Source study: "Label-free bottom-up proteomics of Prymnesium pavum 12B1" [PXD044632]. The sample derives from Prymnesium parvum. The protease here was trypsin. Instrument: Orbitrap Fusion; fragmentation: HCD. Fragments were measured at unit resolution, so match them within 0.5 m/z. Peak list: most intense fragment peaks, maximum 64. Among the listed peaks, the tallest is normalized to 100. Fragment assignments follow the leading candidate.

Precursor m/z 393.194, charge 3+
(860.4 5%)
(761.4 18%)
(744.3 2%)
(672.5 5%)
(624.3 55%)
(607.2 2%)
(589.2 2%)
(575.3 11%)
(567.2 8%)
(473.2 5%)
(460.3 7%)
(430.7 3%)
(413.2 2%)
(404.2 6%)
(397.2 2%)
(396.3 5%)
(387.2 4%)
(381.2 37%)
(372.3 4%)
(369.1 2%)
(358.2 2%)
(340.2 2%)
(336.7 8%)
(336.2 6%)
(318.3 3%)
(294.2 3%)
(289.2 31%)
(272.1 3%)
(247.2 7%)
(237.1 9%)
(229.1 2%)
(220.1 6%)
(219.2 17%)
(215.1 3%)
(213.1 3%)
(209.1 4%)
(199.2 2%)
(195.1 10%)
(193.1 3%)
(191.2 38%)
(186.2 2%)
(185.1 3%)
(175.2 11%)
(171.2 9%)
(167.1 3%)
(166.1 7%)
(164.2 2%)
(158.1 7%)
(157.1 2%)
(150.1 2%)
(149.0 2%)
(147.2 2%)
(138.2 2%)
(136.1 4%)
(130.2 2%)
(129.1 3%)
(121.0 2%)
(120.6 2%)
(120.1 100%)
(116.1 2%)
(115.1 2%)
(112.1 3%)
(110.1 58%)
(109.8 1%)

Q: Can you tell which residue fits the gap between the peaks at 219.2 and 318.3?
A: The gap comes to 99.1. The residue that fits is valine (V), residue mass 99.1.

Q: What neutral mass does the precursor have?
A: The calculation (m/z − 1.00728) × 3 returns 1176.560 Da.

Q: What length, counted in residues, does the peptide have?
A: Number of residues: 11.

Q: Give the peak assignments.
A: 175.2 [y1 +R], 289.2 [y3 +GG], 404.2 [y4 +D], 567.2 [y5 +Y], 624.3 [y6 +G], 761.4 [y7 +H], 381.2 [y7++], 860.4 [y8 +V], 430.7 [y8++], 219.2 [b2 +AF], 318.3 [b3 +V], 158.1 [y1-NH3], 215.1 [y2-NH3], 272.1 [y3-NH3], 744.3 [y7-NH3], 191.2 [a2], 110.1 [immonium H], 120.1 [immonium F], 136.1 [immonium Y]

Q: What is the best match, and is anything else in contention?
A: AFVVHGYDGGR [very strong, 99%]

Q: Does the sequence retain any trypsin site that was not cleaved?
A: Missed sites: 0.

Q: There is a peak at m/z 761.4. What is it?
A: The peak at m/z 761.4 belongs to y7, i.e. the last 7 residues (HGYDGGR), charge 1+.